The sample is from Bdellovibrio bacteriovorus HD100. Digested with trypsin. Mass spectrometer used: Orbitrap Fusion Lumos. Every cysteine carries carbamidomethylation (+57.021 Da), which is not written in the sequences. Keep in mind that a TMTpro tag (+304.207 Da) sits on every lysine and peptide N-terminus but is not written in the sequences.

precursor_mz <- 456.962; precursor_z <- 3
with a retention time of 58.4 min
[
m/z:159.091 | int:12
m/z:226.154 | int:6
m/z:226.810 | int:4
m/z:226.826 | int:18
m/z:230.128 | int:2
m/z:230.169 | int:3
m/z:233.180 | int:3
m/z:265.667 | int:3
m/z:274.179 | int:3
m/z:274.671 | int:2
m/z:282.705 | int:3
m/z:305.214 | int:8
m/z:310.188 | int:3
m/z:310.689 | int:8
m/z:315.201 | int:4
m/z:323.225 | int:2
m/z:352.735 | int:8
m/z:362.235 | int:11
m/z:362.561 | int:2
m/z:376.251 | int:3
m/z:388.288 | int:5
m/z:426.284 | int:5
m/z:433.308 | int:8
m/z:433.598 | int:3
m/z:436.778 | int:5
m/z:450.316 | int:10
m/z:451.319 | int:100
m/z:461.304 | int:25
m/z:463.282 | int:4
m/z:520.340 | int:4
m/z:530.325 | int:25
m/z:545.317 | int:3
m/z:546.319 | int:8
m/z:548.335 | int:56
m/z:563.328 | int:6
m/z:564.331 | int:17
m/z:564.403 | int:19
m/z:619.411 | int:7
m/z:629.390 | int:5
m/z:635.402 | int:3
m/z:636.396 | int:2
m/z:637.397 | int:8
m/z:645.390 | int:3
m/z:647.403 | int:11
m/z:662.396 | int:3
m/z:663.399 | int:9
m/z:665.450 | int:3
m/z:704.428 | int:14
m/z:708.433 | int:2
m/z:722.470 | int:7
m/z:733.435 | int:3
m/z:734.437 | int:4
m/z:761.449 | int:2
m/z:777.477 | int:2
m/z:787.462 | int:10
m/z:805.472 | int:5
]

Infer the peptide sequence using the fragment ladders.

For precursor m/z 456.962 and charge 3+: neutral mass 1367.864 Da.

y ions: C-terminus first, starting mass water plus a proton (19.018):
y1 451.319: +432.301 = K(+304.21)
y2 564.403: +113.084 = L/I
y3 665.450: +101.047 = T
y4 722.470: +57.020 = G
From the final y ion to the whole peptide (MH+): 646.40 = a mass that would fit R + W, after taking off the terminal +304.21

Reading the b ions from the N-terminus, with a proton (1.007) as the start:
b1 362.235: +361.228 = G with the terminal +304.21
b2 461.304: +99.069 = V
b3 548.335: +87.031 = S
b4 647.403: +99.068 = V
b5 704.428: +57.025 = G
b6 805.472: +101.044 = T
From the last b ion to the whole peptide (MH+ - H2O): 545.39 = a mass that would fit K(+304.21) + L/I

GVSVGTLK matches; calculated mass 1367.863 Da. Note that the steps do not separate L from I.

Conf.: 0.99
Assigned peaks: [(282.705, "y2 2+"), (305.214, "tag ion"), (352.735, "y4-H2O 2+"), (362.235, "b1"), (433.308, "a2"), (451.319, "y1"), (461.304, "b2"), (520.340, "a3"), (530.325, "b3-H2O"), (548.335, "b3"), (564.403, "y2"), (619.411, "a4"), (629.390, "b4-H2O"), (647.403, "b4"), (665.450, "y3"), (704.428, "b5"), (722.470, "y4"), (777.477, "a6"), (787.462, "b6-H2O"), (805.472, "b6")]
Further peaks fit a co-eluting peptide: ASTVAWK (3+), giving b2 463.282, b3 564.331, y2 637.397, b4 663.399, y3 708.433, b5 734.437